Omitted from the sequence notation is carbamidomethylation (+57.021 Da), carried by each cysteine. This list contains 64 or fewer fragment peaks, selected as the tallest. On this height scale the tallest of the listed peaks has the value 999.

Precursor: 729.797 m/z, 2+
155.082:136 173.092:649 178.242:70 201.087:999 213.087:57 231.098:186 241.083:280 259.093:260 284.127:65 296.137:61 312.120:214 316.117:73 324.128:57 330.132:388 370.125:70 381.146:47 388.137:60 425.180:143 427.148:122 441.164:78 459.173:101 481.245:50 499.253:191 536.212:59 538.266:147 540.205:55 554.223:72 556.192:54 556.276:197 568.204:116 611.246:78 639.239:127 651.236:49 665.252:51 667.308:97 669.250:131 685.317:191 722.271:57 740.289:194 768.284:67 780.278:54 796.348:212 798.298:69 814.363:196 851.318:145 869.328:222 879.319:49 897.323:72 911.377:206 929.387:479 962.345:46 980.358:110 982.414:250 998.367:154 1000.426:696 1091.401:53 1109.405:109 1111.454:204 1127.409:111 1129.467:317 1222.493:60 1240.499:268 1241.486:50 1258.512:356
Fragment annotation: b(2) (201.087), y(9) (1000.426), a(2) (173.092), y(8) (929.387), b(3) (330.132), y(11) (1258.512), y(10) (1129.467), internal EE-H2O (241.083), y(11)-H2O (1240.499), internal EE (259.093), y(9)-H2O (982.414), b(3)-H2O (312.120), y(7)-H2O (796.348), y(8)-H2O (911.377), y(10)-H2O (1111.454), y(5) (556.276), y(7) (814.363), y(4) (499.253), y(6) (685.317), internal TE (231.098), y(5)-H2O (538.266), internal EGHT (425.180), b(4) (459.173), y(6)-H2O (667.308), b(4)-H2O (441.164), internal EAD (316.117), internal EEE-H2O (370.125), internal GHT (296.137), internal EEE (388.137), internal TE-H2O (213.087), b(10)-H2O++ (540.205), y(4)-H2O (481.245)
Suggested sequence: AEEEADEEGHTEL
Reliability: 0.99
Other contenders: none in contention
Molecular formula: C58H87N15O29; Calculated monoisotopic mass: 1457.5794 Da; Explained intensity: 73%; Bond coverage: 8 of 12; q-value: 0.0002; From protein: Protein disulfide-isomerase 2 (pdi-2, Q17770); Residues: 481-493; Precursor neutral mass: 1457.579 Da; Order not fixed by the main ion series: A1-E2, H10-L13

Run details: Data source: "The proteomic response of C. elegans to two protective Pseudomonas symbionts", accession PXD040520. The sample was obtained from Caenorhabditis elegans. Conditions of this sample: material: whole body; genotype: wild type; treatment: Escherichia coli OP50 (control); time: 12 h post L4 (young adult); medium: peptone-free medium plates. Digestion: trypsin. MS/MS on Orbitrap Fusion Lumos, fragmentation by HCD.